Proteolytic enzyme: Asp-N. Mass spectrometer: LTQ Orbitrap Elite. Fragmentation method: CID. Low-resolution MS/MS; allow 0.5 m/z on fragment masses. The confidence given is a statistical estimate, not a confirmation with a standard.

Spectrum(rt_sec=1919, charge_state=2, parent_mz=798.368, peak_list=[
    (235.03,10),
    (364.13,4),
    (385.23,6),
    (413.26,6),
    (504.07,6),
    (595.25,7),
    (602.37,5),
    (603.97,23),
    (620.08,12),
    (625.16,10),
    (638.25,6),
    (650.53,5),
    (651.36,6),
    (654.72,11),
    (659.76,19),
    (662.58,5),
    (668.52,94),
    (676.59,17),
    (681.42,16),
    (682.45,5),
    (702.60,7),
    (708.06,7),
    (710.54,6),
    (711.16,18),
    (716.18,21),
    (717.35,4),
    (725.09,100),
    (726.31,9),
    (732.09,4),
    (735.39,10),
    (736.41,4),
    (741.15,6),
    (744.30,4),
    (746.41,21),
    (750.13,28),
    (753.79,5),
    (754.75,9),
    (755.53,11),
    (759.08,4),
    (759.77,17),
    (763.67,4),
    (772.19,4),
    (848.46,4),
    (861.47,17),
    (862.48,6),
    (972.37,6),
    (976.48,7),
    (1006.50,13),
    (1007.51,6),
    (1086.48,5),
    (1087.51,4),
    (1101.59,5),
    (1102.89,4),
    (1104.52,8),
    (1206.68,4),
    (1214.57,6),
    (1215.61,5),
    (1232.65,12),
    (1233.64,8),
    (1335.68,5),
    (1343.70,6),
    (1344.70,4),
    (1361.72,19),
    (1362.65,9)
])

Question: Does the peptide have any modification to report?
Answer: Nope.

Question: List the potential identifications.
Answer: PHEKQDRDAEEIE
Certainty: high

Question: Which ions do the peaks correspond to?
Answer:
725.09  b12(2+)
668.52  b11(2+)
750.13  y12(2+)
603.97  b10(2+)
1361.72  y11
861.47  y7
681.42  y11(2+)
1006.50  b8
1232.65  y10
735.39  b6
235.03  b2
1362.65  y11 13C
1233.64  y10 13C
1104.52  y9
976.48  y8
1214.57  y10-18
1007.51  b8 13C
1343.70  y11-18
862.48  y7 13C
1335.68  b11
1086.48  y9-18
602.37  b5-18
1206.68  b10
364.13  b3
736.41  b6 13C